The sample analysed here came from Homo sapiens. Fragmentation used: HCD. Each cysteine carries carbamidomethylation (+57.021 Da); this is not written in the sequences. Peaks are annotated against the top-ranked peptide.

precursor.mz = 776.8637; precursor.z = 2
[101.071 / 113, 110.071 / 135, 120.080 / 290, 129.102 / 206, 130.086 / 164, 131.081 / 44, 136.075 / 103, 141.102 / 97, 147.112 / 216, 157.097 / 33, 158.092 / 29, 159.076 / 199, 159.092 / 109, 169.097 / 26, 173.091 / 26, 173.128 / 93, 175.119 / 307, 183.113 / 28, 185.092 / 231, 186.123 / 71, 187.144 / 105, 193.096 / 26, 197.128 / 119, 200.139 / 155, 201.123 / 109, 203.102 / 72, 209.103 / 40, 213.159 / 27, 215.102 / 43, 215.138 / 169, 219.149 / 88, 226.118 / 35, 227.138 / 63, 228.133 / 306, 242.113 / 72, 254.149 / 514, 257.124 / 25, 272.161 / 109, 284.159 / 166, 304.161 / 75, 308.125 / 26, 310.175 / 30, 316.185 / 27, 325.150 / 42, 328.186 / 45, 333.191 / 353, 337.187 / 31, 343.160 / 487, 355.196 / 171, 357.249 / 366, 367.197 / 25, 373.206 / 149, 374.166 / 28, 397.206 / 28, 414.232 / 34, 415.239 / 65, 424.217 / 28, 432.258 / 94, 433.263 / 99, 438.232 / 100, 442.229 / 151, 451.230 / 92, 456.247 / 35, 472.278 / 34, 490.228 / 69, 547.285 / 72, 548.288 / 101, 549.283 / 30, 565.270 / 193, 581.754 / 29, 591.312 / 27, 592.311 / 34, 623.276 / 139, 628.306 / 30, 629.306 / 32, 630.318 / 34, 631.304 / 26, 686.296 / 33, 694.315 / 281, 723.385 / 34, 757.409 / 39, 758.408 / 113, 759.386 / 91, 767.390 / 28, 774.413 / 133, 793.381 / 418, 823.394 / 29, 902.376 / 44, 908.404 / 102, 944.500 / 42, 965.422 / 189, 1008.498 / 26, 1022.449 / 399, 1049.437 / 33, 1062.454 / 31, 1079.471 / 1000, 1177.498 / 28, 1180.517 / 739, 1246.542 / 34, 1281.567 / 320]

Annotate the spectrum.
175.12 [y1 +R], 304.16 [y2 +E], 451.23 [y3 +F], 565.27 [y4 +N], 694.32 [y5 +E], 793.38 [y6 +V], 908.40 [y7 +D], 965.42 [y8 +G], 1022.45 [y9 +G], 1079.47 [y10 +G], 1180.52 [y11 +T], 1281.57 [y12 +T], 159.08 [b2 +AS], 272.16 [b3 +L], 373.21 [b4 +T], 158.09 [y1-17], 1062.45 [y10-17], 581.75 [y11-18(2+)], 254.15 [b3-18], 355.20 [b4-18], 456.25 [b5-18], 131.08 [a2], 173.13 [internal-SL-28], 183.11 [internal-SL-18], 185.09 [internal-TT-18], 187.14 [internal-LT-28], 197.13 [internal-LT-18], 201.12 [internal-SL], 203.10 [internal-TT], 215.10 [internal-DV], 215.14 [internal-LT], 316.19 [internal-LTT], 325.15 [internal-VEN-18], 343.16 [internal-VEN], 490.23 [internal-VENF], 120.08 [F immonium]

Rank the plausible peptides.
#1 ASLTTGGGDVENFER [confident]

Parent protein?
Alpha- and gamma-adaptin-binding protein p34 (AAGAB, Q6PD74), residues 250 to 264.

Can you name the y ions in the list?
y1, y2, y3, y4, y5, y6, y7, y8, y9, y10, y11 and y12.